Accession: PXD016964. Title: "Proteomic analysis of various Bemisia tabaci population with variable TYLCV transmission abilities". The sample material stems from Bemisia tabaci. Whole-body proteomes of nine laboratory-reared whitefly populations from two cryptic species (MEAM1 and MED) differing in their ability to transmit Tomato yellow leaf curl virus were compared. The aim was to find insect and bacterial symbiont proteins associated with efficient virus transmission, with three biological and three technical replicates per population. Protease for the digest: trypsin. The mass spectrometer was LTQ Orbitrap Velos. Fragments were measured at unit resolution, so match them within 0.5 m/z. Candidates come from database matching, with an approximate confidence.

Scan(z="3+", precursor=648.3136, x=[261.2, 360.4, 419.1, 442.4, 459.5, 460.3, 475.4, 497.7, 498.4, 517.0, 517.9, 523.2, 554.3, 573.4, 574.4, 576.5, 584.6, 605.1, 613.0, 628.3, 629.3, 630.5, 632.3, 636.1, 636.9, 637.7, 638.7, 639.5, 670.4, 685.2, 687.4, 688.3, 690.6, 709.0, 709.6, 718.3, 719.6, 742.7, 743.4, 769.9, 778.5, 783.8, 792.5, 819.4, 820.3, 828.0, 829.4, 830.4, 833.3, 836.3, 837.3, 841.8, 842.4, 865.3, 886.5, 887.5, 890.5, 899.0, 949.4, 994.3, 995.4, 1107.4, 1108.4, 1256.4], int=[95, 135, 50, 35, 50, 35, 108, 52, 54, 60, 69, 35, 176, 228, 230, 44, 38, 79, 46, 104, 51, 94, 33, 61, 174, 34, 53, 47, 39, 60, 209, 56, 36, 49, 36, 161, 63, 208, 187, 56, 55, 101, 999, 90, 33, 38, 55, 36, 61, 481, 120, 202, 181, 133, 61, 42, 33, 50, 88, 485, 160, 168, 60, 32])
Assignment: LPGVMGYFEIC[Methylthio]NNVVNK - 0.99
Mods: methylthio (MMTS) blocking on C11
Formula: C86H135N21O24S3
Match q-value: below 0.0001
Precursor neutral mass: 1941.919 Da
Peak assignments: 261.2: y2, 475.4: y8++, 497.7: b9++, 554.3: b10++, 573.4: y5, 670.4: y6-NH3, 687.4: y6, 688.3: y6 M+1, 718.3: b7, 742.7: b13++, 783.8: b14-H2O++ or b14-NH3++, 792.5: b14++, 819.4: y7-NH3, 820.3: y7-NH3 M+1, 836.3: y7, 837.3: y7 M+1, 841.8: b15++, 865.3: b8, 899.0: b16++, 949.4: y8, 994.3: b9, 995.4: b9 M+1, 1107.4: b10, 1108.4: b10 M+1, 1256.4: b11